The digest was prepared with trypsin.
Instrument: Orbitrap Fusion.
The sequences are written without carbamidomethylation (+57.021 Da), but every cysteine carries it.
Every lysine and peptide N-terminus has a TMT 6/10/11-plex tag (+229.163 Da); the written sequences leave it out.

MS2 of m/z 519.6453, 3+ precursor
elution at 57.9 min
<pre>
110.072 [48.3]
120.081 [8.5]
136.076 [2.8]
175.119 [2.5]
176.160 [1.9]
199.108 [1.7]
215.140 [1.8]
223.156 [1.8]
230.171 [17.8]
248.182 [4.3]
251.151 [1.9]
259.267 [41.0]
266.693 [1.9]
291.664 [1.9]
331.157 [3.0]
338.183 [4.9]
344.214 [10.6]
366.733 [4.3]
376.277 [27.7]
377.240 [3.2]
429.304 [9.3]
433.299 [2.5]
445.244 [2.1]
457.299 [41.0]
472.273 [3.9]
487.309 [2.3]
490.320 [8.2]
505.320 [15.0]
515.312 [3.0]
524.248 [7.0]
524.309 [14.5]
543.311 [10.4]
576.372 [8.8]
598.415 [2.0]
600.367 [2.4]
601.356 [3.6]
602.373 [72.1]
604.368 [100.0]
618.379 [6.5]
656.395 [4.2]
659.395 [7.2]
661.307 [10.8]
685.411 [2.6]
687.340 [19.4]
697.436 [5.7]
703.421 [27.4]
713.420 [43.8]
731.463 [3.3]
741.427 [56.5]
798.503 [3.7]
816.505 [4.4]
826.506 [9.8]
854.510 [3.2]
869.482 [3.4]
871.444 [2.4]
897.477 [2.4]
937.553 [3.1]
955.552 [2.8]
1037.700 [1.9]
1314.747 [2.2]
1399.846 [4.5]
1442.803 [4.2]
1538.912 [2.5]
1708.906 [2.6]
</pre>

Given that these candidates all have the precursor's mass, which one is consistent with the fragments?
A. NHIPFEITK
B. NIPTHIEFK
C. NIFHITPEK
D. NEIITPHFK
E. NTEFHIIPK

C, sequence NIFHITPEK.

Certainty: firm
Ion assignments:
imm H	110.07
imm F	120.08
int. TP	199.11
int. IT	215.14
int. HI-CO	223.16
intact tag	230.17
int. HI	251.15
b1	344.21
y1	376.28
a2	429.30
b2	457.30
y2-H2O	487.31
y2	505.32
a3	576.37
y3	602.37
b3	604.37
y4-H2O	685.41
y4	703.42
b4	741.43
y5	816.51
b5	854.51
b6-H2O	937.55
b6	955.55